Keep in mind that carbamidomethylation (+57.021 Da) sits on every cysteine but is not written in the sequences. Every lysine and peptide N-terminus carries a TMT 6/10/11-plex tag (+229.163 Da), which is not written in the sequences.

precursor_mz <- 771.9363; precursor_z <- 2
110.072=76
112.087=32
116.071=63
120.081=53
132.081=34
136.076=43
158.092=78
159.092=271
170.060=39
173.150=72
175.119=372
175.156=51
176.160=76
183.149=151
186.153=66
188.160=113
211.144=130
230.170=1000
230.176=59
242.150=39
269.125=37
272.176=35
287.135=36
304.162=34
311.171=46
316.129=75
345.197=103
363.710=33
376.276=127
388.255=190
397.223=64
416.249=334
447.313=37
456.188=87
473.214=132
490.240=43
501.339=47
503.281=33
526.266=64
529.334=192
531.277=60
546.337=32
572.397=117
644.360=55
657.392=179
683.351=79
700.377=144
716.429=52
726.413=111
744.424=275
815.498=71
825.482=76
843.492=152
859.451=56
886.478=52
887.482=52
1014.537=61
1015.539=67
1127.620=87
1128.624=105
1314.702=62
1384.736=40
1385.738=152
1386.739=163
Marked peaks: imm(R-NH3) = 112.087; y1-NH3 = 158.092; imm(W) = 159.092; y1 = 175.119; int(PI-CO) = 183.149; int(PI) = 211.144; intact tag = 230.170; int(IQ) = 242.150; y2-NH3 = 287.135; y2 = 304.162; int(WE) = 316.129; a1 = 388.255; int(PIW) = 397.223; b1 = 416.249; y3-NH3 = 473.214; y3 = 490.240; a2 = 501.339; int(PIWE) = 526.266; b2 = 529.334; b3 = 657.392; y5-NH3 = 683.351; y5 = 700.377; a4 = 716.429; b4-H2O = 726.413; b4 = 744.424; a5 = 815.498; b5-H2O = 825.482; b5 = 843.492; y7 = 886.478; y7 13C = 887.482; y8 = 1014.537; y8 13C = 1015.539; y9 = 1127.620; y9 13C = 1128.624
Rank 1: WIQSVPIWER
Confidence: 99%
PTMs: only the fixed ones
Theoretical neutral mass: 1541.8557 Da
Error: +1.5 ppm
Share of listed intensity explained: 71%
Source protein: Sulfotransferase 2A1 (SULT2A1, Q06520)
Residues: 65-74
Species: Homo sapiens
Neutral mass: 1541.858 Da
Order not shown by the fragments: P6-I7

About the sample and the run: Sample origin: Homo sapiens. Conditions of this sample: run type: fraction series; material: cells; fraction: 7. The sample was digested using trypsin. The instrument was Q Exactive HF, and the fragmentation method was HCD.